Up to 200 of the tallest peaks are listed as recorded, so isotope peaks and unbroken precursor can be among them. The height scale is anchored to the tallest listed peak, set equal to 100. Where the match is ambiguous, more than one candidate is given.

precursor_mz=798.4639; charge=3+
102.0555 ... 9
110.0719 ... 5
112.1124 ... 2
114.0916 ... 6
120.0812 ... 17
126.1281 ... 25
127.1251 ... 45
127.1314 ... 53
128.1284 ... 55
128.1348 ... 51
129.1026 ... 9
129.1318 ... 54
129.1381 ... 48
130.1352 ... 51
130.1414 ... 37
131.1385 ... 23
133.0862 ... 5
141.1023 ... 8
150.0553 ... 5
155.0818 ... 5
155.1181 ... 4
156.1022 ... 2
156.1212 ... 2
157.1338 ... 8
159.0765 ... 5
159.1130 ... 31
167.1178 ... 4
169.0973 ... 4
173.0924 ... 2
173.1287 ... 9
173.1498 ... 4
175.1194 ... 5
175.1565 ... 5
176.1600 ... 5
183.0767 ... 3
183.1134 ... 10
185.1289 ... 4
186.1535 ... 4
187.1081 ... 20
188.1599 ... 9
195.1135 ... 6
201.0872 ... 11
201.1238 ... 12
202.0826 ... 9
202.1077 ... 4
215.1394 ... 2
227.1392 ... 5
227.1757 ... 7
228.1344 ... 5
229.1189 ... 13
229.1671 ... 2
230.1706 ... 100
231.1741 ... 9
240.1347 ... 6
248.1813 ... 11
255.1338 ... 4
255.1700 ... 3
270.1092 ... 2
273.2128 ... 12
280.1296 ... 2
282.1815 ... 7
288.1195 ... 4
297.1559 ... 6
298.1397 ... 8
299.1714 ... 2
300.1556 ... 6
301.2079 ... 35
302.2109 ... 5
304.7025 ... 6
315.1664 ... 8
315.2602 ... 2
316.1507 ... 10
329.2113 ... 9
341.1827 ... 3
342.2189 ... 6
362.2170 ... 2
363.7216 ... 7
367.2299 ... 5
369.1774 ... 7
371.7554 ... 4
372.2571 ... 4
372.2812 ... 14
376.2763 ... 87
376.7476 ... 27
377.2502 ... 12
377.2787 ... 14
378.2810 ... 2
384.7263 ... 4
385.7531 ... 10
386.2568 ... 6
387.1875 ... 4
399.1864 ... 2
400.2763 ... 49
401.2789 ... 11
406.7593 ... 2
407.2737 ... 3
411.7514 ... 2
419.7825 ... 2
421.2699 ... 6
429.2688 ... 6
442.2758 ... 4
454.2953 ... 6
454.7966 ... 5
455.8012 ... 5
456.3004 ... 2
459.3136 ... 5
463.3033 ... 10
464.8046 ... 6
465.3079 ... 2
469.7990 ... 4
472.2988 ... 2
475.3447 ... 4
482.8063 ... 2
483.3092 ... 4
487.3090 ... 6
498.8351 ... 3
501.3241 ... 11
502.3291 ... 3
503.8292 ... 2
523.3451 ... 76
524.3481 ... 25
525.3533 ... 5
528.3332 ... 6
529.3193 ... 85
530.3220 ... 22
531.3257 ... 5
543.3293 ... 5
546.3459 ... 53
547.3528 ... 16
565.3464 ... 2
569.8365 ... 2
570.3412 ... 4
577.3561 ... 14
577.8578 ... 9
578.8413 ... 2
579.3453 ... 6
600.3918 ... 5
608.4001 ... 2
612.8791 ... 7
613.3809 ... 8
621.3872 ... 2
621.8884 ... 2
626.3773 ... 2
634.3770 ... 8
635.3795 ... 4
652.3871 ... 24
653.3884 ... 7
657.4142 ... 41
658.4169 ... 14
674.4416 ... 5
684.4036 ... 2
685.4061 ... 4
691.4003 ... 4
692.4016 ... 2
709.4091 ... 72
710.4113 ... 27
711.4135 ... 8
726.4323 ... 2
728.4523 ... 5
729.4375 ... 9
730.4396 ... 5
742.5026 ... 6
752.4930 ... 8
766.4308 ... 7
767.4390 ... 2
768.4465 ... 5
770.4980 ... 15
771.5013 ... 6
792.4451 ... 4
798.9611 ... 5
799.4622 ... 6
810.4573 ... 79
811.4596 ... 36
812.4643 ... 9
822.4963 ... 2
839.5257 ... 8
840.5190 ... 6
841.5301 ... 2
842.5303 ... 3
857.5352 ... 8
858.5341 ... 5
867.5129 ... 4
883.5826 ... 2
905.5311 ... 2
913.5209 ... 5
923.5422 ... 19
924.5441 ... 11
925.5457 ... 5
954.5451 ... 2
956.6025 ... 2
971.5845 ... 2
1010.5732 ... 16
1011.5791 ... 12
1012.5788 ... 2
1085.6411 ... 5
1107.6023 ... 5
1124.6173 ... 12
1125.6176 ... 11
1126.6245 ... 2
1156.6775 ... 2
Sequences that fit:
* AVEK[+229.1629]LSVEALNSLTGEFK[+229.1629]	99%
Formula: C102[13C]8H183N23[15N]2O33; Calculated monoisotopic mass: 2392.3619 Da; Intensity explained: 68%; Cleavages seen: 15 of 17; Protein: Creatine kinase M-type (Ckm, P07310); Location: 153-170; Organism: Mus musculus; Residues whose order the peaks leave open: A1-E3
Annotation: whole tag (230.1706), y1 (376.2763), y5 (810.4573), y2 (523.3451), y4 (709.4091), reporter ion (128.1284), reporter ion (129.1318), reporter ion (127.1314), reporter ion (128.1348), reporter ion (130.1352), reporter ion (129.1381), reporter ion (127.1251), b4 (657.4142), reporter ion (130.1414), y5 13C (811.4596), int SV-CO (159.1130), b5-H2O++ (376.7476), y4 13C (710.4113), reporter ion (126.1281), y2 13C (524.3481), y3 (652.3871), reporter ion (131.1385), int SV (187.1081), y6 (923.5422), imm. F (120.0812), y7 (1010.5732), b5 (770.4980), y1 13C (377.2787), b4 13C (658.4169), int VE (229.1189), b5-H2O++ 13C (377.2502), y8 (1124.6173), int LS (201.1238), y7 13C (1011.5791), y6 13C (924.5441), int EA (201.0872), y8 13C (1125.6176), int LS-H2O (183.1134), int SVE (316.1507), b5++ (385.7531), whole tag 13C (231.1741), y5 13C2 (812.4643), int LS-CO (173.1287), int NS (202.0826), b4++ (329.2113), imm. E (102.0555), int SVE-H2O (298.1397), y4 13C2 (711.4135), b6-H2O (839.5257), b6 (857.5352), y3-H2O (634.3770), b5-H2O (752.4930), int LNS (315.1664), int AL-CO (157.1338), y3 13C (653.3884), b5 13C (771.5013), b5++ 13C (386.2568), int LNS-H2O (297.1559), b3 (300.1556), b6++ (429.2688), int EK[+229.1629] (487.3090), a5 (742.5026), int LN (228.1344), int EK[+229.1629]-CO (459.3136), int TG (159.0765), b8 (1085.6411), b6 13C (858.5341), int EK[+229.1629]L (600.3918), b8++ (543.3293), y2 13C2 (525.3533), y6 13C2 (925.5457), y3-H2O 13C (635.3795), int AL (185.1289), int SVEA (387.1875), b7-H2O++ (469.7990), int SV-H2O (169.0973), y4-H2O (691.4003), int TGE (288.1195), int EA-H2O (183.0767), y7 13C2 (1012.5788), y8 13C2 (1126.6245), int TGE-H2O (270.1092), b10-H2O++ (626.3773), int ALN (299.1714), y4-H2O 13C (692.4016), int EA-CO (173.0924), b9 (1156.6775), b9++ (578.8413), y6-H2O (905.5311), b7 (956.6025), int LT (215.1394), b9-H2O++ (569.8365), y1 13C2 (378.2810)

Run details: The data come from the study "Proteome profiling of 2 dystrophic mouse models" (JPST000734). The sample originates from Mus musculus. Experimental condition: strain: C57BL/6 background; material: tibialis anterior muscle; health: mixed: healthy and Duchenne muscular dystrophy models; time: 16 weeks of age; multiplexed genotypes: wild type, mdx, mdx52 (3 mice each); fraction: IEF fraction 67. Cleaved with trypsin. The instrument in this experiment was Q Exactive; ions were fragmented by HCD.